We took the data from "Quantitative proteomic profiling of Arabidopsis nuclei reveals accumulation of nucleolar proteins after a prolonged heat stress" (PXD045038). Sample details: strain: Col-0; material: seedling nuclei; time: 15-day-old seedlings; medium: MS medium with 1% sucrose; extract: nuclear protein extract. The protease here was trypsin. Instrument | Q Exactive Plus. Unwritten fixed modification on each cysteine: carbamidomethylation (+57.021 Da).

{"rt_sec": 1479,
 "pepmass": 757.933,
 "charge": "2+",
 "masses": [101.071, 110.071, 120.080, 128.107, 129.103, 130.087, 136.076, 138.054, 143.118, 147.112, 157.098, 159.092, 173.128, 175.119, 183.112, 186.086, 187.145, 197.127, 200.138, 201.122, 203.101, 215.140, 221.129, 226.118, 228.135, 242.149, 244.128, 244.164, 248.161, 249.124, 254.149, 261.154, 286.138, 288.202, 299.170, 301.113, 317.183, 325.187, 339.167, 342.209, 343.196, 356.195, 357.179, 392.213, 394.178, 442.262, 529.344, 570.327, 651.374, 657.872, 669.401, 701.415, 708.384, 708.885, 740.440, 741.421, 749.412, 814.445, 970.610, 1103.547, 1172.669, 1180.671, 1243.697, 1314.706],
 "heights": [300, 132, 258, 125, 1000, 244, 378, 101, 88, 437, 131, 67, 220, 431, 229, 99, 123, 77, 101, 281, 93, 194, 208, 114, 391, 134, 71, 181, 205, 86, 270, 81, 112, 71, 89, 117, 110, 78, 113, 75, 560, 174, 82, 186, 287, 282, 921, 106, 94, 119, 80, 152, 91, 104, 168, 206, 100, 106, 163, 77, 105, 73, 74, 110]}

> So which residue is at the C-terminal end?
K (lysine).

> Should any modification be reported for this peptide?
No, none.

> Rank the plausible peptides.
VTAASDLRPVLGSTK, 0.99

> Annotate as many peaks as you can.
129.103 (y1-H2O) | 343.196 (b4) | 147.112 (y1) | 201.122 (b2) | 254.149 (b3-H2O) | 130.087 (y1-NH3) | 183.112 (b2-H2O) | 173.128 (a2) | 248.161 (y2) | 392.213 (y4) | 244.164 (a3) | 970.610 (y9) | 701.415 (y7) | 657.872 (y13²⁺) | 226.118 (int(TAA-H2O)) | 317.183 (y3-H2O) | 814.445 (b8) | 1172.669 (y11) | 708.885 (y14²⁺ iso1) | 749.412 (parent-NH3²⁺) | 708.384 (y14²⁺) | 325.187 (b4-H2O) | 342.209 (y7-H2O²⁺) | 1243.697 (y12) | 1180.671 (b12) | 244.128 (int(TAA))